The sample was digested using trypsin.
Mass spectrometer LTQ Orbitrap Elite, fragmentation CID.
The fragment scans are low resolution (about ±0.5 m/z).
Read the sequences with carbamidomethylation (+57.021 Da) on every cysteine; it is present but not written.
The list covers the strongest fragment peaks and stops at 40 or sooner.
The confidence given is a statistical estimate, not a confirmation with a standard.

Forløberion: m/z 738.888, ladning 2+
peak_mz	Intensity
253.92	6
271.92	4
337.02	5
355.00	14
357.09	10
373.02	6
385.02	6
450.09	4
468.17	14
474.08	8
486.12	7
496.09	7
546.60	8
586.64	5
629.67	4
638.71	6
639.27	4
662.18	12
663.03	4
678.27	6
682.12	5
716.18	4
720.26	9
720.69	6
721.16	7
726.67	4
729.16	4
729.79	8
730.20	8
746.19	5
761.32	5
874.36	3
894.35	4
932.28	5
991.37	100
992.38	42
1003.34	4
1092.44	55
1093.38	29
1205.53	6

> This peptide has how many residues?
A total of 14 residues.

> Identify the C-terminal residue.
R, arginine.

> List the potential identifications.
ISAITPSEGFALDR
Confidence: 99%

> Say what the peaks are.
253.92: b3-H2O, 357.09: a4, 468.17: b5-H2O, 474.08: y4, 486.12: b5, 496.09: y9^2+, 546.60: y10^2+, 638.71: y12^2+, 678.27: y6, 729.79: parent-H2O^2+, 894.35: y8, 991.37: y9, 992.38: y9 isotope, 1003.34: b10, 1092.44: y10, 1093.38: y10 isotope, 1205.53: y11

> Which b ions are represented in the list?
b5 and b10.

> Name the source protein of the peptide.
Diguanylate cyclase (A4A59_33155, A0A154I8X3, Rhizobium leguminosarum), residues 132 to 145 (shared; other genes: 22).

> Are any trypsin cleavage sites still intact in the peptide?
No missed sites.

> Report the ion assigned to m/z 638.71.
That's y12^2+ at m/z 638.71, in other words the last 12 residues (AITPSEGFALDR), charge 2+.